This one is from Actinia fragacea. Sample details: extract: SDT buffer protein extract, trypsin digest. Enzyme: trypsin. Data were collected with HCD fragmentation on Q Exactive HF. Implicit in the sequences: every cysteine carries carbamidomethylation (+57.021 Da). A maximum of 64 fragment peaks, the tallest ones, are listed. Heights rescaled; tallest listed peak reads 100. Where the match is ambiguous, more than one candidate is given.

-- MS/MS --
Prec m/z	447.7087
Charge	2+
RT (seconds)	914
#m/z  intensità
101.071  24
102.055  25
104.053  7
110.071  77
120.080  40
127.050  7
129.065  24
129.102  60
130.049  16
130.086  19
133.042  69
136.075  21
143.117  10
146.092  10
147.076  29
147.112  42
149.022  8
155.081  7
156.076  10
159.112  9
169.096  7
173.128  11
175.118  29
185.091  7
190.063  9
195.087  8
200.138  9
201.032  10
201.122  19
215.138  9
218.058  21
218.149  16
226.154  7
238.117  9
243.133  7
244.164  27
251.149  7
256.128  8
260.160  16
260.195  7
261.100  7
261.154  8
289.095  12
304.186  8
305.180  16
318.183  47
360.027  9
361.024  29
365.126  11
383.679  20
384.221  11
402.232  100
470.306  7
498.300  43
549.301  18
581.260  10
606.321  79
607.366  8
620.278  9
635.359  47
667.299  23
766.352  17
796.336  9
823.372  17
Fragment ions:
101.071	a2
120.080	immonium F
129.065	b2
129.102	y1-H2O
130.086	y1-NH3
133.042	immonium C(cam)
147.112	y1
200.138	y2-H2O
201.122	y2-NH3
218.149	y2
238.117	PSA-H2O internal
256.128	PSA internal
261.100	a3
289.095	b3
305.180	y3
365.126	CGF internal
383.679	y7^2
384.221	y4-H2O
402.232	y4
549.301	y5
606.321	y6
766.352	y7
823.372	y8
Suggested sequence: AGCGFPSAK
How sure: almost certain
Modifications: only the fixed ones
Formula: C38H59N11O12S
Monoisotopic mass: 893.4065 Da
Precursor error: -4.1 ppm
Explained intensity: 49%
From protein: Ribosomal protein L37 (LOC116297128, A0A6P8I926)
Measured neutral mass: 893.403 Da